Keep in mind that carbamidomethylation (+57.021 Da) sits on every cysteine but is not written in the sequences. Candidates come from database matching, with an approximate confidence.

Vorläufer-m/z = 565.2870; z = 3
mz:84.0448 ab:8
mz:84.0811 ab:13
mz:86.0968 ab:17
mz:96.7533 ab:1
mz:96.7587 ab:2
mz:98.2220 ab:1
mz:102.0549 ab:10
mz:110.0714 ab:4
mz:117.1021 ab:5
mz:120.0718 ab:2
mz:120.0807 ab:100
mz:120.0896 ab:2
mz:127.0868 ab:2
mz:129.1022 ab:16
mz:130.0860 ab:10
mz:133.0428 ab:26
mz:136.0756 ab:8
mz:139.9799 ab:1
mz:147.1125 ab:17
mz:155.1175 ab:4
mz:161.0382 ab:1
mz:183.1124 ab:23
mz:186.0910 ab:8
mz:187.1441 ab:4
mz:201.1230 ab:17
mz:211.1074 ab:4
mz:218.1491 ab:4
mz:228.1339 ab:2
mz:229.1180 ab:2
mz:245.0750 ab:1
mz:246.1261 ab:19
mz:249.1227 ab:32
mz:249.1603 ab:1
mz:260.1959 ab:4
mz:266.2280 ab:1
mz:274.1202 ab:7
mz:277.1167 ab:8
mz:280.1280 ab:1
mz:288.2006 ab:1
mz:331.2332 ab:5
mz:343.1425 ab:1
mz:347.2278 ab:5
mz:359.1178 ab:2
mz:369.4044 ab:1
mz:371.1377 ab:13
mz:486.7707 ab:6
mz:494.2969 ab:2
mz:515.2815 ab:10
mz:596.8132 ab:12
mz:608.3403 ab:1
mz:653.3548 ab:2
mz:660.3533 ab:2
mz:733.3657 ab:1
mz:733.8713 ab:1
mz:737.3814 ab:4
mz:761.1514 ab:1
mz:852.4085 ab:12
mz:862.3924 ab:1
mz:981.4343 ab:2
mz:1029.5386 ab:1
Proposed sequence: EVCIYGPSKDVDLAK, probability 0.99
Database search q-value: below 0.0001 | From protein: K Homology domain-containing protein (TRIADDRAFT_64399, B3SCJ7) | Order not fixed by the main ion series: E1-V2, P7-K9, D10-D12
Interpreted peaks:
* 147.1125 = y1+
* 218.1491 = y2+
* 331.2332 = y3+
* 660.3533 = y6+
* 486.7707 = y9++
* 515.2815 = y10++
* 596.8132 = y11++
* 653.3548 = y12++
* 733.3657 = y13++
* 229.1180 = b2+
* 129.1022 = y1-H2O+
* 130.0860 = y1-NH3+
* 211.1074 = b2-H2O+
* 371.1377 = b3-H2O+
* 102.0549 = a1+
* 201.1230 = a2+
* 84.0448 = imm E-H2O
* 84.0811 = imm K-NH3
* 86.0968 = imm L/I
* 133.0428 = imm C(cam)
* 136.0756 = imm Y
* 733.8713 = y13++ 13C
Likely co-fragmented peptide: FEDENFSLK [z=2] - y2+ 260.1959, b2+ 277.1167, y3+ 347.2278, y4+ 494.2969, y5+ 608.3403, y6+ 737.3814, y7+ 852.4085

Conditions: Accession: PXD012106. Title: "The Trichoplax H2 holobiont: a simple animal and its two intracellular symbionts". Taxon: Trichoplax sp. H2. Conditions of this sample: material: whole animals. Digestion was done with trypsin. MS2 spectra: HCD, acquired on Q Exactive.